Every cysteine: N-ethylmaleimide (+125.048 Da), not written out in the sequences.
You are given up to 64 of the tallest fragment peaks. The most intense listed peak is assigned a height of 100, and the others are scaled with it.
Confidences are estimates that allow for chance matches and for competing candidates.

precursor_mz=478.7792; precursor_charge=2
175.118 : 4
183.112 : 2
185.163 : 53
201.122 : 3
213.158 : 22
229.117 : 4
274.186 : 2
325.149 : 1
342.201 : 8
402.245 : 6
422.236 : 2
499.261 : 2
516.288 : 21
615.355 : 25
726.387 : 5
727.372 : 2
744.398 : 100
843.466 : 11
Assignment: LVEVNGAVR, firm
Chemical formula: C41H73N13O13
Calculated monoisotopic mass: 955.5451 Da
Explained intensity: 99%
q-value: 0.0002
Stretches of unproven order: G6-A7
Ions assigned:
175.118 : 4 [y1]
183.112 : 2 [?]
185.163 : 53 [a2]
201.122 : 3 [VE-CO internal]
213.158 : 22 [b2]
229.117 : 4 [VE internal]
274.186 : 2 [y2]
325.149 : 1 [?]
342.201 : 8 [b3]
402.245 : 6 [y4]
422.236 : 2 [y8++]
499.261 : 2 [y5-NH3]
516.288 : 21 [y5]
615.355 : 25 [y6]
726.387 : 5 [y7-H2O]
727.372 : 2 [y7-NH3]
744.398 : 100 [y7]
843.466 : 11 [y8]

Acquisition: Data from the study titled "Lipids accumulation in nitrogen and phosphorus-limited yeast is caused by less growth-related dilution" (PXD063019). The study's record names Yarrowia lipolytica and Rhodotorula toruloides. Conditions of this sample: strain: IFO0880; material: cells; method: label-free data-dependent acquisition, Orbitrap Fusion Lumos. Cleaved with trypsin. The method of fragmentation was HCD.